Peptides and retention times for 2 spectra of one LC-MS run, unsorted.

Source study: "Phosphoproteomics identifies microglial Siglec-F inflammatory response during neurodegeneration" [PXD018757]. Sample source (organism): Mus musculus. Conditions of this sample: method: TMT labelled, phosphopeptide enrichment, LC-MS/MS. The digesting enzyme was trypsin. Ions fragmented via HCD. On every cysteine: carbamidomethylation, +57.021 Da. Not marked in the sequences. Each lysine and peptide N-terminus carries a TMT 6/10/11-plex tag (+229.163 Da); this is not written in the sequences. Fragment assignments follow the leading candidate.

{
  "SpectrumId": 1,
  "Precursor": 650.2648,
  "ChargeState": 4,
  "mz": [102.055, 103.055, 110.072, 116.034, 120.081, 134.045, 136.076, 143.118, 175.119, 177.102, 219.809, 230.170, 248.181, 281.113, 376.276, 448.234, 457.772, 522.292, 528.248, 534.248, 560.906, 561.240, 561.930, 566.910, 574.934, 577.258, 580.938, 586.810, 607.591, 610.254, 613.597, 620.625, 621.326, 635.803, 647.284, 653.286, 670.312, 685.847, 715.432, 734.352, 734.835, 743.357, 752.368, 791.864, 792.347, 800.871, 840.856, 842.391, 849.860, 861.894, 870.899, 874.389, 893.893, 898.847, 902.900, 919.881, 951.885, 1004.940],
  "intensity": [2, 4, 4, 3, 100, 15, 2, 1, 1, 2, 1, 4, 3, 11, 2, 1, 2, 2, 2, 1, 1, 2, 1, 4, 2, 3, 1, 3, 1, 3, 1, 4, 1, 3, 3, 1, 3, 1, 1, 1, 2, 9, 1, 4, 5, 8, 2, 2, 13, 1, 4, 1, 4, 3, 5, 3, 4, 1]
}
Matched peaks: y1 +D at 134.045, y2 +F at 281.113, b6++ at 635.803, b10++ at 898.847, y1-H2O at 116.034, b4-H3PO4++ at 457.772, b5-H3PO4++ at 522.292, b6-H3PO4++ at 586.810, b7-H3PO4++ at 670.312, b8-H3PO4++ at 734.835, b9-H3PO4++ at 792.347, b10-H3PO4++ at 849.860, b12-H3PO4++ at 951.885, E immonium at 102.055, F immonium at 120.081, cleaved tag at 230.170
Hits:
#1 KEES[Phospho]EES[Phospho]EDDM[Oxidation]GFGLFD, almost certain, 99%
Elution time: 185.7 minutes

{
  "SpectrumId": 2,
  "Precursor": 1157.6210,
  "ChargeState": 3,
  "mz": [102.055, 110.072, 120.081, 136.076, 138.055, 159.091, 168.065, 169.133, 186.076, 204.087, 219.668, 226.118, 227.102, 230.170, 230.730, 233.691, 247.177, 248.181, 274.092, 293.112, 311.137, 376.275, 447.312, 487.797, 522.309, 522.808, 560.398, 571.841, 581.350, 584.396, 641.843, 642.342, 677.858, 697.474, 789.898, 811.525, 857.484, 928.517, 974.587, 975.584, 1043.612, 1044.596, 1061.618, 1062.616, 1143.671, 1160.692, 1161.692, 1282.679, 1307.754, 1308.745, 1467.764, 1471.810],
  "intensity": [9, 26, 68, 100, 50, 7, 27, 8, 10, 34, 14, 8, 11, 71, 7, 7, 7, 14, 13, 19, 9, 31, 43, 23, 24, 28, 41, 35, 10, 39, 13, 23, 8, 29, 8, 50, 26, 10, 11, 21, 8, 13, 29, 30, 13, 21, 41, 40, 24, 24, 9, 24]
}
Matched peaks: y1 +K at 376.275, y2 +A at 447.312, y3 +L at 560.398, y5 +CH at 857.484, y6 +A at 928.517, y9 +PEQ at 1282.679, y9++ at 641.843, y11 +NA at 1467.764, b4 at 584.396, b5 +L at 697.474, b6 +N at 811.525, b7 +Y at 974.587, b8 +S at 1061.618, b9 +V at 1160.692, b10 +F at 1307.754, y12-NH3++ at 789.898, b8-H2O at 1043.612, b8-NH3 at 1044.596, b9-NH3 at 1143.671, internal PE at 227.102, internal YE at 293.112, internal FY at 311.137, E immonium at 102.055, H immonium at 110.072, F immonium at 120.081, Y immonium at 136.076, cleaved tag at 230.170, b8 isotope at 1062.616
Hits:
#1 LGLALNYSVFYYEIQNAPEQACHLAK, almost certain, 99%
Elution time: 222.4 minutes